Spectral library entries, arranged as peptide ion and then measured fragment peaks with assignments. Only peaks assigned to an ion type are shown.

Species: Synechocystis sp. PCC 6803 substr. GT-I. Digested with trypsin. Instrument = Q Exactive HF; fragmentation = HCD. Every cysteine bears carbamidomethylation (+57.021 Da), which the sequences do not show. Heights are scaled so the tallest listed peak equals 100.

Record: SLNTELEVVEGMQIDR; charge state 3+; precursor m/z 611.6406
158.09 (4) [y1-NH3+]
161.07 (4) [GM-CO internal]
171.15 (7) [VV-CO internal]
173.13 (54) [a2+]
175.12 (34) [y1+]
188.10 (3) [NT-CO internal]
189.07 (3) [GM internal]
198.09 (3) [NT-H2O internal]
199.14 (6) [VV internal]
201.12 (25) [b2+]
216.10 (14) [NT internal]
229.12 (16) [EV internal]
231.10 (10) [TE internal]
243.13 (7) [EL internal]
257.14 (4) [y4-H2O++]
260.11 (4) [MQ internal]
273.12 (3) [y2-NH3+]
286.14 (4) [VEG internal]
290.15 (15) [y2+]
315.17 (5) [b3+]
317.13 (6) [GMQ internal]
327.13 (4) [NTE-H2O internal]
328.19 (4) [EVV internal]
331.67 (3) [y5++]
342.20 (5) [LEV internal]
344.18 (3) [TEL internal]
345.14 (6) [NTE internal]
372.18 (3) [ELE internal]
398.20 (4) [b4-H2O+]
403.23 (26) [y3+]
416.21 (4) [b4+]
458.23 (7) [LNTE internal]
473.23 (3) [TELE internal]
514.26 (8) [y4-NH3+]
527.25 (12) [b5-H2O+]
531.29 (33) [y4+]
545.26 (9) [b5+]
640.33 (9) [b6-H2O+]
641.32 (6) [b6-NH3+]
658.34 (8) [b6+]
662.33 (20) [y5+]
700.35 (3) [y12-H2O++]
702.33 (4) [y6-NH3+]
719.35 (100) [y6+]
751.36 (4) [y13-NH3++]
769.37 (17) [b7-H2O+]
770.36 (14) [b7-NH3+]
787.38 (22) [b7+]
816.90 (3) [y14++]
830.38 (14) [y7-H2O+]
848.39 (98) [y7+]
868.44 (12) [b8-H2O+]
869.43 (13) [b8-NH3+]
886.45 (13) [b8+]
947.46 (37) [y8+]
1046.53 (12) [y9+]
1175.57 (7) [y10+]
1288.66 (4) [y11+]
Confidence: 99%

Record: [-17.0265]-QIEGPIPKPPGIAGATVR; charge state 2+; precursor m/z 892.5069
155.08 (4) [GP internal]
175.12 (7) [y1+]
187.07 (3) [EG internal]
197.13 (2) [a2+]
200.10 (2) [AGA internal]
225.12 (4) [b2+]
226.16 (53) [PK internal]
266.11 (2) [EGP-H2O internal]
268.17 (2) [GPI internal]
284.12 (8) [EGP internal]
299.17 (8) [GIAG internal]
397.21 (2) [IEGP internal]
411.19 (22) [b4+]
469.77 (45) [y10++]
480.25 (3) [a5+]
503.29 (2) [y5+]
508.24 (10) [b5+]
574.33 (2) [y6+]
582.35 (20) [y12++]
593.33 (17) [a6+]
621.32 (6) [b6+]
687.42 (4) [y7+]
715.93 (22) [y15++]
744.44 (2) [y8+]
780.45 (5) [y16++]
829.44 (2) [b8-NH3+]
841.49 (9) [y9+]
883.50 (3) [prec-H2O++]
938.54 (100) [y10+]
943.52 (2) [b9+]
1066.64 (6) [y11+]
1146.67 (2) [y12-NH3+]
1163.69 (91) [y12+]
1609.89 (2) [b17+]
Confidence: 99%

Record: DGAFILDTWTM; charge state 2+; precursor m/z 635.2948
104.05 (30) [M immonium]
120.08 (48) [F immonium]
145.06 (7) [a2+]
150.06 (91) [y1+]
159.09 (63) [W immonium]
173.06 (36) [b2+]
233.09 (5) [y2-H2O+]
244.09 (100) [b3+]
251.11 (72) [y2+]
276.13 (8) [GAF internal]
391.16 (56) [b4+]
476.25 (7) [a5+]
504.25 (24) [b5+]
520.22 (6) [y4-H2O+]
Confidence: 99%

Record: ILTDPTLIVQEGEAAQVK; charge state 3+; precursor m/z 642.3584
147.11 (17) [y1+]
181.10 (8) [PT-H2O internal]
185.09 (7) [DP-CO internal]
185.16 (9) [IV-CO internal]
187.07 (9) [EG internal]
199.11 (13) [PT internal]
199.18 (73) [a2+]
200.10 (7) [AQ internal]
213.09 (6) [DP internal]
213.16 (9) [IV internal]
227.18 (33) [b2+]
228.13 (31) [VQ internal]
246.18 (17) [y2+]
258.11 (23) [QE internal]
271.14 (7) [AAQ internal]
294.18 (11) [PTL-H2O internal]
312.19 (21) [PTL internal]
356.23 (7) [y3-H2O+]
357.18 (9) [VQE internal]
357.21 (11) [y3-NH3+]
374.24 (16) [y3+]
425.24 (5) [b4-H2O+]
425.28 (27) [PTLI internal]
443.25 (12) [b4+]
445.28 (23) [y4+]
471.24 (25) [y9-H2O++]
516.31 (39) [y5+]
524.35 (11) [PTLIV internal]
540.30 (10) [b5+]
623.34 (20) [b6-H2O+]
645.36 (17) [y6+]
702.38 (100) [y7+]
733.40 (98) [y14-NH3++]
736.43 (29) [b7-H2O+]
741.91 (6) [y14++]
742.41 (7) [y14++ isotope]
754.43 (67) [b7+]
813.41 (15) [y8-H2O+]
831.42 (78) [y8+]
849.50 (18) [b8-H2O+]
867.52 (41) [b8+]
941.47 (13) [y9-H2O+]
942.45 (46) [y9-NH3+]
959.48 (48) [y9+]
966.59 (7) [b9+]
1058.55 (45) [y10+]
1154.60 (6) [y11-NH3+]
1171.63 (15) [y11+]
Confidence: 99%